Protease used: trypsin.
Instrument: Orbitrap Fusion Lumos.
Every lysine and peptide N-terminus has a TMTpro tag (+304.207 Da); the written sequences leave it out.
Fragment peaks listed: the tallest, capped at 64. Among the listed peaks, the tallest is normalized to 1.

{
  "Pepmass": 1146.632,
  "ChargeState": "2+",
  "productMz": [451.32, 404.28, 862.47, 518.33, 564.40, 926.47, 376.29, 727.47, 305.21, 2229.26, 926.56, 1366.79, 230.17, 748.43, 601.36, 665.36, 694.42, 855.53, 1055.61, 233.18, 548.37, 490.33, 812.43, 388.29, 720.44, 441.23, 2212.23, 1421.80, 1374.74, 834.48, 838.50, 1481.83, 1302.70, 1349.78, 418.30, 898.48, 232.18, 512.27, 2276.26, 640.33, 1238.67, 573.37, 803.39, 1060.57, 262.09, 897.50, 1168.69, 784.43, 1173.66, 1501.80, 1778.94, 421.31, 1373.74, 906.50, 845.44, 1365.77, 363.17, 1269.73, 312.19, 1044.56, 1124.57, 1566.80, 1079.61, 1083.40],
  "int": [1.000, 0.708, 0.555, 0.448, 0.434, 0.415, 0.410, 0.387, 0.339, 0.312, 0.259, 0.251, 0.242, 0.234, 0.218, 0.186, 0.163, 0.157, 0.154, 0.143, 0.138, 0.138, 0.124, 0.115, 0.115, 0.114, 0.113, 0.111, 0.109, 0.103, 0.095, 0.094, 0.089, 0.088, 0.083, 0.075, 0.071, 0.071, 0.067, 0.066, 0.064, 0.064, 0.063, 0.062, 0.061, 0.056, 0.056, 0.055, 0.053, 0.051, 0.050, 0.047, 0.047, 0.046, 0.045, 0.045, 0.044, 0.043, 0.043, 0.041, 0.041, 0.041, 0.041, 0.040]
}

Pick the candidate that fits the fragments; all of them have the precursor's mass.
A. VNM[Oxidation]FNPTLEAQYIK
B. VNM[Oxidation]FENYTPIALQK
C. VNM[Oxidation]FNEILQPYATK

Candidate A: VNM[Oxidation]FNPTLEAQYIK. How many b and y ions match? 15 for A, 5 for B and 7 for C.

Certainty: secure
What each peak is:
internal NM[Oxidation]	262.09
tag ion	305.21
internal PTL	312.19
internal AQY	363.17
a1	376.29
b1	404.28
internal PTLE	441.23
y1	451.32
a2	490.33
internal PTLEA	512.27
b2	518.33
y2	564.40
b3-CH4SO	601.36
internal PTLEAQ	640.33
b3	665.36
y3	727.47
b4-CH4SO	748.43
a4	784.43
b4	812.43
y4-NH3	838.50
y4	855.53
b5-CH4SO	862.47
a5	898.48
b5	926.47
y5	926.56
y6	1055.61
b7-CH4SO	1060.57
b7	1124.57
y7	1168.69
b8-CH4SO	1173.66
y8	1269.73
b9-CH4SO	1302.70
y9	1366.79
b10-CH4SO	1373.74
b11-CH4SO	1501.80